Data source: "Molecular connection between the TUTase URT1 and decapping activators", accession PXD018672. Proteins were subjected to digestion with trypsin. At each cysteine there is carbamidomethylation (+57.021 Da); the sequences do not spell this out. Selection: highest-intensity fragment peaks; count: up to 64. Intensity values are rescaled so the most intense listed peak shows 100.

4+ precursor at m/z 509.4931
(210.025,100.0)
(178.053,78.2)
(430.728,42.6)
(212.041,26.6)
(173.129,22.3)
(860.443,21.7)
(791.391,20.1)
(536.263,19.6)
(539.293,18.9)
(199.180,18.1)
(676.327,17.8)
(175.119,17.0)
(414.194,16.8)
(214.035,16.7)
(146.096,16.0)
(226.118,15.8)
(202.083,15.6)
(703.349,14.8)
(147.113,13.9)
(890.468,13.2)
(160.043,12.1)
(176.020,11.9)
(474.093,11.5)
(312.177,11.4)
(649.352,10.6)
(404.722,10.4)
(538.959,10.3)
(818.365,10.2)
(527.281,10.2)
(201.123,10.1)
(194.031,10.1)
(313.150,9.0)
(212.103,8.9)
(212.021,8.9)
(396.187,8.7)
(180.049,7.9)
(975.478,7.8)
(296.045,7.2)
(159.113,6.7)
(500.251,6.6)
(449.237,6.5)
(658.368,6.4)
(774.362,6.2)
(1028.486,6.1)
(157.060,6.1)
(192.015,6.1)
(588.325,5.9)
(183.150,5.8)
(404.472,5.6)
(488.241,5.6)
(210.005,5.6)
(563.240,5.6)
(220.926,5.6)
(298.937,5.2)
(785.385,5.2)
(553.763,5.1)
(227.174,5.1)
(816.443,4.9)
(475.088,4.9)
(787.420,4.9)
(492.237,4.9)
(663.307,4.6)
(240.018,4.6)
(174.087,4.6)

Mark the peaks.
m/z 175.119: y1 +R
m/z 312.177: y2 +H
m/z 449.237: y3 +H
m/z 536.263: y4 +S
m/z 649.352: y5 +L
m/z 860.443: y7 +PN
m/z 430.728: y7(2+)
m/z 975.478: y8 +D
m/z 488.241: y8(2+)
m/z 553.763: y9(2+) +M
m/z 226.118: b2 +PQ
m/z 313.150: b3 +S
m/z 414.194: b4 +T
m/z 527.281: b5 +L
m/z 396.187: b4-H2O

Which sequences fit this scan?
PQSTLSNSNMDPNLSHHR (almost certain)

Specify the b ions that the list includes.
b2, b3, b4 and b5.

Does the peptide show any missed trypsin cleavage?
Zero missed sites.

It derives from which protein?
UTP:RNA uridylyltransferase 1 (URT1, O64642), residues 190 to 207; number of other genes with the same peptide: 3.